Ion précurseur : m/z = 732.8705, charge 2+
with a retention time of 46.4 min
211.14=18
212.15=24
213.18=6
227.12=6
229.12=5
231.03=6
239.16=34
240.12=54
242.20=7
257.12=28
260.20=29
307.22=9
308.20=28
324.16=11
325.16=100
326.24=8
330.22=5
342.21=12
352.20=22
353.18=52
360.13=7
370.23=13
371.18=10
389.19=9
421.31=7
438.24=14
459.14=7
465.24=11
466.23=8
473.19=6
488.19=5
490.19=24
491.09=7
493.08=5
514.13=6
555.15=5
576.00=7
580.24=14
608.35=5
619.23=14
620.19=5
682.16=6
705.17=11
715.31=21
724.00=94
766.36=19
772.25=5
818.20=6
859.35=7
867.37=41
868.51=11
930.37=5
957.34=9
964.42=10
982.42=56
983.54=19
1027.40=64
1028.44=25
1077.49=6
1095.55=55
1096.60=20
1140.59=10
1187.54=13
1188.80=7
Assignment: NPIIPASGC[Carbamidomethyl]FGFGK
Certainty: 99%
Also possible: none
Calculated monoisotopic mass: 1463.7231 Da
Explained intensity: 36%
Bond coverage: 8 of 13
Protein match: Dihydroorotate dehydrogenase B (NAD(+)), catalytic subunit (pyrD, P25996)
Species: Bacillus subtilis
Measured neutral mass: 1463.726 Da
Peak annotations:
211.14=18 (n/a)
212.15=24 (b2)
213.18=6 (n/a)
227.12=6 (n/a)
229.12=5 (n/a)
231.03=6 (n/a)
239.16=34 (n/a)
240.12=54 (n/a)
242.20=7 (n/a)
257.12=28 (n/a)
260.20=29 (n/a)
307.22=9 (b3-H2O)
308.20=28 (b3-NH3)
324.16=11 (n/a)
325.16=100 (b3)
326.24=8 (n/a)
330.22=5 (n/a)
342.21=12 (n/a)
352.20=22 (n/a)
353.18=52 (n/a)
360.13=7 (n/a)
370.23=13 (n/a)
371.18=10 (n/a)
389.19=9 (n/a)
421.31=7 (b4-NH3)
438.24=14 (b4)
459.14=7 (n/a)
465.24=11 (n/a)
466.23=8 (n/a)
473.19=6 (n/a)
488.19=5 (n/a)
490.19=24 (n/a)
491.09=7 (n/a)
493.08=5 (n/a)
514.13=6 (y10(2+))
555.15=5 (y5)
576.00=7 (n/a)
580.24=14 (n/a)
608.35=5 (n/a)
619.23=14 (n/a)
620.19=5 (n/a)
682.16=6 (n/a)
705.17=11 (n/a)
715.31=21 (y6)
724.00=94 (prec-H2O(2+))
766.36=19 (n/a)
772.25=5 (y7)
818.20=6 (n/a)
859.35=7 (y8)
867.37=41 (n/a)
868.51=11 (n/a)
930.37=5 (y9)
957.34=9 (n/a)
964.42=10 (n/a)
982.42=56 (n/a)
983.54=19 (n/a)
1027.40=64 (y10)
1028.44=25 (y10 iso1)
1077.49=6 (n/a)
1095.55=55 (n/a)
1096.60=20 (n/a)
1140.59=10 (y11)
1187.54=13 (n/a)
1188.80=7 (n/a)

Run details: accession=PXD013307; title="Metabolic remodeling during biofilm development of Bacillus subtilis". Sampled organism(s): Bacillus subtilis subsp. subtilis NCIB 3610 = ATCC 6051 = DSM 10. Recorded for this sample: strain: NCIB 3610; material: pellicle biofilm cells; time: 32 h. Digestion of the proteins employed trypsin. Fragmentation type: HCD. Fragment tolerance: 0.5 m/z.